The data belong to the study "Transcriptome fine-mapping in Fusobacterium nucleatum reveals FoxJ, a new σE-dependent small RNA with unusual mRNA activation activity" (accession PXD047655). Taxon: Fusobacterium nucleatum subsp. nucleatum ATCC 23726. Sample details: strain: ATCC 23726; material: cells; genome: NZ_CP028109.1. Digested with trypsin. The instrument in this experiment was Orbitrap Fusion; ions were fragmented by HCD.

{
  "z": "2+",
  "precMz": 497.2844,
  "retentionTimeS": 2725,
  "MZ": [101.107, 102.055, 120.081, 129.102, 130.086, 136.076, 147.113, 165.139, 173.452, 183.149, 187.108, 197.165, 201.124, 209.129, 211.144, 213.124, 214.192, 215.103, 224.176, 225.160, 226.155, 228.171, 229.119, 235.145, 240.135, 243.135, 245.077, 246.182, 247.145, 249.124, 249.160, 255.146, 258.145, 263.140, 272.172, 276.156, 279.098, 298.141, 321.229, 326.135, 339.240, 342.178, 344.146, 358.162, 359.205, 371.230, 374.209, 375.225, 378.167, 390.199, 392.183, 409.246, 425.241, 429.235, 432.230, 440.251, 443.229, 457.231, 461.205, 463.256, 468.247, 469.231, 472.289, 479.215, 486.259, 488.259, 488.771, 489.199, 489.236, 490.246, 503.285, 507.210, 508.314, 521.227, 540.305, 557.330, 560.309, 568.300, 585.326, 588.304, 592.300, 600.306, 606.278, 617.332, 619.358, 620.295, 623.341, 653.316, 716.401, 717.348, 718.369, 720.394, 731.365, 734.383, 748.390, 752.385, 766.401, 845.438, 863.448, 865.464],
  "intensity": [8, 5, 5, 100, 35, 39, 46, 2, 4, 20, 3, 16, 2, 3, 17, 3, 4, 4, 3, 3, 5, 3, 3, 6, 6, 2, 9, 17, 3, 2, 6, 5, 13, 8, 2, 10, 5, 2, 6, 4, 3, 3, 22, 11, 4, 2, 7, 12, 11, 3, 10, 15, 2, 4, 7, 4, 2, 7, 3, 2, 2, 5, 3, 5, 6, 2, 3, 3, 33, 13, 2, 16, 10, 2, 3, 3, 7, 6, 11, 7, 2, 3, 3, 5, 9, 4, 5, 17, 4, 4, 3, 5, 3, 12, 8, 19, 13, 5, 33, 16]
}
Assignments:
- y1 +K, 147.113
- y2 +V, 246.182
- y3 +Y, 409.246
- y4 +V, 508.314
- y5 +D, 623.341
- y6 +E, 752.385
- y7 +I, 865.464
- b3 +KIE, 371.230
- b4 +D, 486.259
- b5 +V, 585.326
- b6 +Y, 748.390
- y1-H2O, 129.102
- y1-NH3, 130.086
- y2-H2O, 228.171
- b2-H2O, 224.176
- b2-NH3, 225.160
- b4-H2O, 468.247
- b4-NH3, 469.231
- b5-NH3, 568.300
- b6-NH3, 731.365
- a1, 101.107
- a2, 214.192
- a5, 557.330
- a6, 720.394
- p-NH3++, 488.771
- int(EDV-H2O), 326.135
- int(EDV), 344.146
- int(IED), 358.162
- int(DVY), 378.167
- int(IEDV), 457.231
- int(EDVY), 507.210
- Imm-E, 102.055
- Imm-Y, 136.076
Peptide candidates:
#1 KIEDVYVK, 99%
PTMs: none; Molecular formula: C46H76N10O14; Precursor mass error: -0.0 ppm; Cleavages seen: 7 of 7; Protein match: Outer membrane protein (HMPREF0397_1767, D5REY2); Order taken from the database: none